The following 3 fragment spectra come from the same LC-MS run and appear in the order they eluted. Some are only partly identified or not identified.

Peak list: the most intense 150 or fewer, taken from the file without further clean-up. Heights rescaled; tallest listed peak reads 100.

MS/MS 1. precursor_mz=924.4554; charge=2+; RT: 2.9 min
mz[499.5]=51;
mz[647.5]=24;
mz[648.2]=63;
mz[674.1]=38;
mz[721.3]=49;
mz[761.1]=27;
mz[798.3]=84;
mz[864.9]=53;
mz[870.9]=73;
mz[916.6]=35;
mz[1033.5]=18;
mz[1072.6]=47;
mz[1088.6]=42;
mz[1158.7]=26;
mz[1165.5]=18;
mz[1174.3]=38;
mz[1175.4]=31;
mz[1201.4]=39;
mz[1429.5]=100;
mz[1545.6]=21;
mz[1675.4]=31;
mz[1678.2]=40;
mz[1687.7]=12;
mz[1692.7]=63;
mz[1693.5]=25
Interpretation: (itraq8)-NNNNANNNGSNLQR
How sure: medium
Measured neutral mass: 1846.896 Da
Assignments:
m/z 647.5: b_3
m/z 674.1: y_6
m/z 761.1: b_4
m/z 1174.3: b_8
m/z 1175.4: b_8 13C
m/z 1201.4: y_11
m/z 1429.5: y_13
m/z 1545.6: b_12

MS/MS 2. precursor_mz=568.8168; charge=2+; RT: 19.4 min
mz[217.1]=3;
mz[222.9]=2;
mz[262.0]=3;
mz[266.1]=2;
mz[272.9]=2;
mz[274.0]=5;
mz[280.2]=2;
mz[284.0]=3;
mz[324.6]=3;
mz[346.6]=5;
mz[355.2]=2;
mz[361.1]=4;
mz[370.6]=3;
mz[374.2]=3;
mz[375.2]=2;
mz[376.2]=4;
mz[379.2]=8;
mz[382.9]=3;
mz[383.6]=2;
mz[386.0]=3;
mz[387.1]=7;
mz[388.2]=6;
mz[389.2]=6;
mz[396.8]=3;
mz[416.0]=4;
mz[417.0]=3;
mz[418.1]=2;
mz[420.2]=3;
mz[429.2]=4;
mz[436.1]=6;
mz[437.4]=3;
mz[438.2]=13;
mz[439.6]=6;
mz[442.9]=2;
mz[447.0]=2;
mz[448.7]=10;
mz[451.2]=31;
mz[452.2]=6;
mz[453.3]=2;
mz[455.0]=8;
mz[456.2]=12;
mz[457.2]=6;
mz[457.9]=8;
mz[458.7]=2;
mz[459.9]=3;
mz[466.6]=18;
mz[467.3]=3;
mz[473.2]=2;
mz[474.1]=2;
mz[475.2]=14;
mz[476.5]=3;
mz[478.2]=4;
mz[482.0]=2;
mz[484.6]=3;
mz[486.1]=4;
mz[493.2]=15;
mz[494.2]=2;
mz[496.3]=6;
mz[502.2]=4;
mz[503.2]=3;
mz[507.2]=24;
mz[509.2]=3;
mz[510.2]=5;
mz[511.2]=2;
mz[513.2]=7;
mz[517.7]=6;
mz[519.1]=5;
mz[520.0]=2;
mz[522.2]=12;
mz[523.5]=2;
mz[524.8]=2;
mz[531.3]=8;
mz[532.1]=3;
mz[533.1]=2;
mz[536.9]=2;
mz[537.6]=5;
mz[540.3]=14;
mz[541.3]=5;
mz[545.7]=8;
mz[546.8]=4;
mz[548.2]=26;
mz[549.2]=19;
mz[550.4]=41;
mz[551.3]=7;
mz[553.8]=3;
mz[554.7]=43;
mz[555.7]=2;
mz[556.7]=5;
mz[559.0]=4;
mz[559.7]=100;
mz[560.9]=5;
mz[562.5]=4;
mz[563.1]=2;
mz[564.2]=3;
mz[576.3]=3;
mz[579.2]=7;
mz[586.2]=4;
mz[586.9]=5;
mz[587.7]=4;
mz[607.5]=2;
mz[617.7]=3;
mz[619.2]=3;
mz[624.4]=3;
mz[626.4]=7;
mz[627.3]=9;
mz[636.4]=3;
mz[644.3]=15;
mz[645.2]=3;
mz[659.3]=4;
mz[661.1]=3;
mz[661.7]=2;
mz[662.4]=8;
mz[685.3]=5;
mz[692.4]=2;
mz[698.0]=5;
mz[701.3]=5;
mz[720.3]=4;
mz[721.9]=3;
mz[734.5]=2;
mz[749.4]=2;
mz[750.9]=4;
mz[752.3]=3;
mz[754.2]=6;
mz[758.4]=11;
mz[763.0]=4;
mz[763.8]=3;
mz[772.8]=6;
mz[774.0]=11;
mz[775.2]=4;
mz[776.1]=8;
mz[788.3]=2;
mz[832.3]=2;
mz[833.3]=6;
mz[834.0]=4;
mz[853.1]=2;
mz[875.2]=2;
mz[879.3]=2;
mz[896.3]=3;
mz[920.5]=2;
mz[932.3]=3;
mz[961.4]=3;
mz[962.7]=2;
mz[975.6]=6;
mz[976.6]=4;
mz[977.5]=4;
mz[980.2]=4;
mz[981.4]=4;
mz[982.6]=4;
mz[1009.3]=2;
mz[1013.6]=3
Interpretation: unassigned
Measured neutral mass: 1135.619 Da

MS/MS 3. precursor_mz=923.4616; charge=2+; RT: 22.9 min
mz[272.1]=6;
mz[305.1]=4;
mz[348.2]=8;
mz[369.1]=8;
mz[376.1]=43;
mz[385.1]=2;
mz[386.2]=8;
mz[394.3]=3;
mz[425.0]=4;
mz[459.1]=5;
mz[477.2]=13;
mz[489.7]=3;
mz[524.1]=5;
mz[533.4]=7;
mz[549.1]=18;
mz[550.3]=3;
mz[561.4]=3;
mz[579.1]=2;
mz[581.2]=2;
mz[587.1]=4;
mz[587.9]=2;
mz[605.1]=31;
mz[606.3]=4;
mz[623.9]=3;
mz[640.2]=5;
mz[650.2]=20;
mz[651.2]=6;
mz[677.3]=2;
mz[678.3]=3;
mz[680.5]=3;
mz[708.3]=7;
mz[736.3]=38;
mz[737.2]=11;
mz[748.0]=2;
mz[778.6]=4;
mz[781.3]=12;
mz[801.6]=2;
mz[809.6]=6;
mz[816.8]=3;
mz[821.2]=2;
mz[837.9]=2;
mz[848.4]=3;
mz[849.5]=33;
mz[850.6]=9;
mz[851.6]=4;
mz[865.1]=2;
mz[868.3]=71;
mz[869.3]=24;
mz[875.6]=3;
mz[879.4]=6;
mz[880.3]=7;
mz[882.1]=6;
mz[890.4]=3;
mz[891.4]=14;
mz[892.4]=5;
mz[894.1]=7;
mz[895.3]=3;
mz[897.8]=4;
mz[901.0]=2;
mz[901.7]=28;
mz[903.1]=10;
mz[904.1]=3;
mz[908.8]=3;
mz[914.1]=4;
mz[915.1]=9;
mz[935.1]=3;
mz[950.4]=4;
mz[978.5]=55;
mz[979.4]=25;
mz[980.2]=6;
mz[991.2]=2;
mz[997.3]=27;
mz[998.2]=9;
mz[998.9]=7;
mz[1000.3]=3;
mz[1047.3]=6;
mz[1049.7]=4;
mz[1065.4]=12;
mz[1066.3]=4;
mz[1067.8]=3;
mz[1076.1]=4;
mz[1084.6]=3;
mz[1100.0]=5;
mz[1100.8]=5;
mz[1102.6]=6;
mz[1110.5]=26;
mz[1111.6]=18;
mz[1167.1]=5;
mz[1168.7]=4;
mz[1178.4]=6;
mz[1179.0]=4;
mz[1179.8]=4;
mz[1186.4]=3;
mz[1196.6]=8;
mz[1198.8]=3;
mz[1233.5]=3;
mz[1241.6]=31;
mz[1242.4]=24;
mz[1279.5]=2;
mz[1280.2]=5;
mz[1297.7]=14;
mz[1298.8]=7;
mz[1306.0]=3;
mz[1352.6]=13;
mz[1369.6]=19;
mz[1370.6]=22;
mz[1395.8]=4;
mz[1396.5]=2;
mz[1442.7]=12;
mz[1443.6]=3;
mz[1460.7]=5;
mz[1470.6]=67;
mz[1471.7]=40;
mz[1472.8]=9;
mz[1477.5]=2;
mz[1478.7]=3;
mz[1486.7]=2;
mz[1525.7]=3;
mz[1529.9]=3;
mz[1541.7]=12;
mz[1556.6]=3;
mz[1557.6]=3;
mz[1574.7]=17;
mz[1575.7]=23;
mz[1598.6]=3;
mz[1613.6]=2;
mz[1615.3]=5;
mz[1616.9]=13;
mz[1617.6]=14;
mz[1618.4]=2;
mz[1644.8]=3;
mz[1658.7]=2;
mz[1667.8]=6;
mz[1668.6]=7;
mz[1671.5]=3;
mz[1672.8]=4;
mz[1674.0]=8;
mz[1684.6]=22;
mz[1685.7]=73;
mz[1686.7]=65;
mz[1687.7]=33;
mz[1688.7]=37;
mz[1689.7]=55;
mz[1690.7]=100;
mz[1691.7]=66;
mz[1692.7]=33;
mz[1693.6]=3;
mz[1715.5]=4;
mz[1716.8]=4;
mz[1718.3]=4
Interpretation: no confident match
Measured neutral mass: 1844.909 Da

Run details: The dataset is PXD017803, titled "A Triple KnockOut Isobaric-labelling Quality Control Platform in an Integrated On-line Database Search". Taxon: Saccharomyces cerevisiae. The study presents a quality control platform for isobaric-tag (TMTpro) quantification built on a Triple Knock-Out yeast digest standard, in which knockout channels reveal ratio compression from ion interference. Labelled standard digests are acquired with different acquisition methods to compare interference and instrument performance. Yeast digests labelled with TMTpro following the SL-TMT protocol; analysed on Orbitrap Fusion/Fusion Lumos by real-time search SPS-MS3 or high-resolution MS2. For digestion, trypsin was used. Fragmented using CID. Fragment masses are of low resolution, good to about 0.5 m/z.